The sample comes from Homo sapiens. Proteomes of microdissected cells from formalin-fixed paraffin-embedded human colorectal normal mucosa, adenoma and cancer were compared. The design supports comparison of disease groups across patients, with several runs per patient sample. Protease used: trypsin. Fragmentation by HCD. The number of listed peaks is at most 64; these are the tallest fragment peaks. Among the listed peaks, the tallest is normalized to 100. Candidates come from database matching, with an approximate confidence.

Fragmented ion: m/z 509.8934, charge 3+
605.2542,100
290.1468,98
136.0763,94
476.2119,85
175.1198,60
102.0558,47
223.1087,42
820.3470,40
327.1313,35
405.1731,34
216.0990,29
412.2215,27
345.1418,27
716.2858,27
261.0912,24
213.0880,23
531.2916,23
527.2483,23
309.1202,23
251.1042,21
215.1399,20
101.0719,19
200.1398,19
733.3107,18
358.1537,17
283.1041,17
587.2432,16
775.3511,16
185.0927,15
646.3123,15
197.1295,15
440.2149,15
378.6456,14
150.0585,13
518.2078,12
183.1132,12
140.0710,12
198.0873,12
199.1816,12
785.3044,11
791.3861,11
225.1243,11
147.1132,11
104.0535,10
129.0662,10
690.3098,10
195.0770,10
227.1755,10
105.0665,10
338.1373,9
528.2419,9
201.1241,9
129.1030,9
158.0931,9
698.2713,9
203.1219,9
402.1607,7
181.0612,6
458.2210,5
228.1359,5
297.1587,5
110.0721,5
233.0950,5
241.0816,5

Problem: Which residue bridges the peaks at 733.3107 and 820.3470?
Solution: The distance between the peaks is 87.0363, which fits the residue mass of serine (S), 87.0320.

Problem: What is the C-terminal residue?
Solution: It is arginine (R).

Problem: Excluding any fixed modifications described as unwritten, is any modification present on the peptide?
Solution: No, none.

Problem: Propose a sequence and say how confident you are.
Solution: ETNISYSQEADDR
Assignment confidence: firm
Not ruled out: none found

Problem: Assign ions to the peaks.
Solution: immonium Q (101.0719) | a1 (102.0558) | immonium Y (136.0763) | y1-NH3 (158.0931) | y1 (175.1198) | IS-H2O internal (183.1132) | TN-H2O internal (198.0873) | NI-CO internal (200.1398) | IS internal (201.1241) | b2-H2O (213.0880) | TN internal (216.0990) | SY-CO internal (223.1087) | NI internal (228.1359) | SY-H2O internal (233.0950) | SY internal (251.1042) | y2 (290.1468) | b3-H2O (327.1313) | SYS internal (338.1373) | b3 (345.1418) | y6-H2O++ (358.1537) | y7-NH3++ (402.1607) | y3 (405.1731) | b4-H2O (440.2149) | b4 (458.2210) | y4 (476.2119) | b5-H2O (527.2483) | y5-H2O (587.2432) | y5 (605.2542) | b6-H2O (690.3098) | y6-NH3 (716.2858) | y6 (733.3107) | y7 (820.3470)

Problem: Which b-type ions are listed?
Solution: b3 and b4.

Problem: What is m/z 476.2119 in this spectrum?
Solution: m/z 476.2119, ion y4, the last 4 residues (ADDR), charge 1+.